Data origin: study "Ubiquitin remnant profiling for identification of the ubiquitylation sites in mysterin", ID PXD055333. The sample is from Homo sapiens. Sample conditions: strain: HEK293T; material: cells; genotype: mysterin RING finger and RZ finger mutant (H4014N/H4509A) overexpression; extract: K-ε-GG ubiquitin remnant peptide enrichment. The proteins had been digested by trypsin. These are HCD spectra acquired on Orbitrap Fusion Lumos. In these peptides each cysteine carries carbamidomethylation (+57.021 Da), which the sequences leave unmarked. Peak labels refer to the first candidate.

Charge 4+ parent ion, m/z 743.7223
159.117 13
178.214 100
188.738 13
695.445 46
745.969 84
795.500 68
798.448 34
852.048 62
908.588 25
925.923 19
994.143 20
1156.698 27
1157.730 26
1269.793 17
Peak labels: {"y12^2": 695.45, "y13^2": 745.97, "y14^2": 795.50, "y15^2": 852.05, "y16^2": 908.59, "b11": 1156.70, "b22-18^2": 1157.73, "b12": 1269.79}
Suggested sequence: VVFLKQLASGLLLVTGPLVLNRVPLRR
Certainty: about even, 60%